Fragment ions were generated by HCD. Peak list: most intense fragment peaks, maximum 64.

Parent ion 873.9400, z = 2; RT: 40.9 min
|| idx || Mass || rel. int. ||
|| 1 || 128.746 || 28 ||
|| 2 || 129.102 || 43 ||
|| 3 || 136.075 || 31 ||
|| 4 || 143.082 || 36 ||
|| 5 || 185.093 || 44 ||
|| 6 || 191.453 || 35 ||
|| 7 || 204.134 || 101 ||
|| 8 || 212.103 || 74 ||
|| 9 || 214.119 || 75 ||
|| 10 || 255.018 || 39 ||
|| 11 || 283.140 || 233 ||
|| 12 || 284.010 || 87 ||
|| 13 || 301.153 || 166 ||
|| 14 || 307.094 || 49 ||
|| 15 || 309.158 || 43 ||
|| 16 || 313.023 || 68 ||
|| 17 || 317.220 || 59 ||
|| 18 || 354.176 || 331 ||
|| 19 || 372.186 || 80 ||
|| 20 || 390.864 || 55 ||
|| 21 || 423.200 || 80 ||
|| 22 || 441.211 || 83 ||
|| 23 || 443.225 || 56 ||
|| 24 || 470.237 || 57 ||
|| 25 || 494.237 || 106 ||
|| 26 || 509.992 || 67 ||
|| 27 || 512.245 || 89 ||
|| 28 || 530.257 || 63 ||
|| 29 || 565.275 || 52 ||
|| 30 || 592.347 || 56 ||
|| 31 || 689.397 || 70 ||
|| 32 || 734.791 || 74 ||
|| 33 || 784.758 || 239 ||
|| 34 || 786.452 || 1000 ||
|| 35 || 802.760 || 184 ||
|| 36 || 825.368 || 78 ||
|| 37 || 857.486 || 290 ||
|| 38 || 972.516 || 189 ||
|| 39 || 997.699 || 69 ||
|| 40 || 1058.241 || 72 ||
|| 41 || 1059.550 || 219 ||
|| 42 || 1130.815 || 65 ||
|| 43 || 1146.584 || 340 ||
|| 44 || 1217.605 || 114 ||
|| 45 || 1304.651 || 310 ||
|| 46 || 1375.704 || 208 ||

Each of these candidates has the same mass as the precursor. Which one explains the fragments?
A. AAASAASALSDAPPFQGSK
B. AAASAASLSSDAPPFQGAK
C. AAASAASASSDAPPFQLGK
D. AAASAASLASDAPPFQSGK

AAASAASASSDAPPFQLGK, choice C. The matched b and y ions number 10 for A, 9 for B, 18 for C and 10 for D.

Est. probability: 99%
Fragment matches: 204.134 = y2, 317.220 = y3, 592.347 = y5, 689.397 = y6, 786.452 = y7, 857.486 = y8, 972.516 = y9, 1059.550 = y10, 1146.584 = y11, 1217.605 = y12, 1304.651 = y13, 1375.704 = y14, 143.082 = b2, 214.119 = b3, 301.153 = b4, 372.186 = b5, 443.225 = b6, 530.257 = b7, 129.102 = y1-H2O, 565.275 = y11-NH3^2, 283.140 = b4-H2O, 354.176 = b5-H2O, 512.245 = b7-H2O, 470.237 = int. PPFQ